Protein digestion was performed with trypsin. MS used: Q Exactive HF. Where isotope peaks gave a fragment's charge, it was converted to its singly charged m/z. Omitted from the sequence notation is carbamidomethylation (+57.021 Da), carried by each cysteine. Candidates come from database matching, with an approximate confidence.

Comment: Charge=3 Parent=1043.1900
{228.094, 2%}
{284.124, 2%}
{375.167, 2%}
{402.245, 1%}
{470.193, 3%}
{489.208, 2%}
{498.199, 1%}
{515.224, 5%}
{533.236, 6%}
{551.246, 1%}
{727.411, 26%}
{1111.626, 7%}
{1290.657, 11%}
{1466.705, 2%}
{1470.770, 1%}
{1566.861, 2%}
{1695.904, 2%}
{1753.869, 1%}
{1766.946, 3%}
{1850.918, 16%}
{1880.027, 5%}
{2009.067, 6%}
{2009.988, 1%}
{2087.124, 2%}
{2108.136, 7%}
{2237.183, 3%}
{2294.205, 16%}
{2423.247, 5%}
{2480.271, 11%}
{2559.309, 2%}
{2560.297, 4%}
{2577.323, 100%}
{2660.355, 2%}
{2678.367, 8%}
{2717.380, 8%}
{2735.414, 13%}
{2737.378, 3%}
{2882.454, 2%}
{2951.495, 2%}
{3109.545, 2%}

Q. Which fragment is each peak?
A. 284.12 -> int PGE, 375.17 -> b(4)-18, 402.25 -> y(3), 533.24 -> b(6)-18, 551.25 -> b(6), 727.41 -> y(6), 1111.63 -> y(9), 1566.86 -> y(13), 1695.90 -> y(14), 1766.95 -> y(15), 1880.03 -> y(16), 2009.07 -> y(17), 2108.14 -> y(18), 2237.18 -> y(19), 2294.21 -> y(20), 2423.25 -> y(21), 2480.27 -> y(22), 2559.31 -> y(23)-18, 2560.30 -> y(23)-17, 2577.32 -> y(23), 2660.36 -> y(24)-18, 2678.37 -> y(24), 2717.38 -> y(25)-18, 2882.45 -> y(26), 2951.50 -> y(27)-18

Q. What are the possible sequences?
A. GTSFGTPGEGEVELAEQIVDRIDPVEQVR
How sure: 0.99

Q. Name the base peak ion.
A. At m/z 2577.323: y(23), corresponding to the last 23 residues (PGEGEVELAEQIVDRIDPVEQVR), charge 1+.

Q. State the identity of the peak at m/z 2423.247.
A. That's y(21) at m/z 2423.247, in other words the last 21 residues (EGEVELAEQIVDRIDPVEQVR), charge 1+.

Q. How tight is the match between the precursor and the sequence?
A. That is an error of +0.4 ppm, since the calculated m/z is 1043.1896.

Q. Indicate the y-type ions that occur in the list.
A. y3, y6, y9, y13, y14, y15, y16, y17, y18, y19, y20, y21, y22, y23, y24 and y26.